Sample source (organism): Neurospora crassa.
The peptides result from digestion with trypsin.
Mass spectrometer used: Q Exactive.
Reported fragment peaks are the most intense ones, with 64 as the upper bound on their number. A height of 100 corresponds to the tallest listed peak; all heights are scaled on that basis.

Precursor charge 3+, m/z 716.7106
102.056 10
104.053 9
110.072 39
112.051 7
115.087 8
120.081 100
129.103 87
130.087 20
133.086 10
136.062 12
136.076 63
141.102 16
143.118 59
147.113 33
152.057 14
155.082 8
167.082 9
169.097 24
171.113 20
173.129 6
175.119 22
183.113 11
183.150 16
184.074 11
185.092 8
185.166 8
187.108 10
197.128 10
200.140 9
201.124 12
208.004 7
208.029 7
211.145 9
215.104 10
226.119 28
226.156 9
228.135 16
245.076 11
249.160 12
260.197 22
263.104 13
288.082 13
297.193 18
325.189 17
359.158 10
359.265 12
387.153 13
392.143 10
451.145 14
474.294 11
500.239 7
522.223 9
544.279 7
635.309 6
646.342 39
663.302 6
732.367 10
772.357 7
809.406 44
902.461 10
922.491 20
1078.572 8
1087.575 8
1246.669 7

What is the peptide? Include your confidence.
- GIFDELNLPAGVLYGDDVLK: near certain

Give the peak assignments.
y1 = 147.11, y2 = 260.20, y3 = 359.27, y4 = 474.29, y6 = 646.34, y7 = 809.41, y8 = 922.49, y10 = 1078.57, y12 = 1246.67, b2 = 171.11, b8 = 902.46, y1-H2O = 129.10, y1-NH3 = 130.09, b7-NH3 = 772.36, a2 = 143.12, int(PA-CO) = 141.10, int(PA) = 169.10, int(LP-CO) = 183.15, int(DV-CO) = 187.11, int(LN-CO) = 200.14, int(LP) = 211.15, int(DV) = 215.10, int(PAG) = 226.12, int(LN) = 228.14, int(DE) = 245.08, int(FD) = 263.10, int(GDD) = 288.08, int(NLP) = 325.19, int(GDDV) = 387.15, int(FDE) = 392.14, int(YGDD) = 451.15, imm. E = 102.06, imm. F = 120.08, imm. Y = 136.08